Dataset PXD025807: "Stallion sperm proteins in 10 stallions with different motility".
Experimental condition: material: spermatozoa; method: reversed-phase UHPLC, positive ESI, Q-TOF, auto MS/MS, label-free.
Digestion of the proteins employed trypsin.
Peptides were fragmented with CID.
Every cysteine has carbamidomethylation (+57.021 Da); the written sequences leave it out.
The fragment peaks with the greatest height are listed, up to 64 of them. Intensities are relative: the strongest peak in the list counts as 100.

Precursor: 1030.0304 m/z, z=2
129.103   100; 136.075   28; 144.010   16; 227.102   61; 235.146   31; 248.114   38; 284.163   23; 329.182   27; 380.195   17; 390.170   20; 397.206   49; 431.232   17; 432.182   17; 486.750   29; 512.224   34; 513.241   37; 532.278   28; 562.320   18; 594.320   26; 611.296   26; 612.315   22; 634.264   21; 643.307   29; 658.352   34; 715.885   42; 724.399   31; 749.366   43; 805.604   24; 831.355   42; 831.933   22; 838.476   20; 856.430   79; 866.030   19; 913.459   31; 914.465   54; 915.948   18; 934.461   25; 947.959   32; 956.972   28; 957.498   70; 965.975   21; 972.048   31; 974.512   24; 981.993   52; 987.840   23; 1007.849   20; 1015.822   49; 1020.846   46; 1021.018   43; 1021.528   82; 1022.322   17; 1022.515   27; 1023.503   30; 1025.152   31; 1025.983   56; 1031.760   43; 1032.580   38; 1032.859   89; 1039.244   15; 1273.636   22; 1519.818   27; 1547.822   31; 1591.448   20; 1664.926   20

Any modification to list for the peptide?
No modification to report.

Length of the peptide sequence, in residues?
18 residues in total.

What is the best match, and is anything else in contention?
FSLTLNTNHGHILVDYSK, 0.99

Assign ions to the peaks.
136.075 (immonium Y); 329.182 (internal TLN); 397.206 (y3); 431.232 (b4-H2O); 512.224 (y4); 562.320 (b5); 611.296 (y5); 658.352 (b6-H2O); 715.885 (b13-H2O^2); 724.399 (y6); 749.366 (y13^2); 831.933 (b15^2); 856.430 (y15^2); 913.459 (b16^2); 947.959 (b17-H2O^2); 956.972 (b17^2); 957.498 (y8-NH3); 974.512 (y8); 1021.018 (precursor-H2O^2); 1021.528 (precursor-NH3^2); 1519.818 (a14); 1547.822 (b14)

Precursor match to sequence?
Calc. m/z 1030.0340, error -3.5 ppm.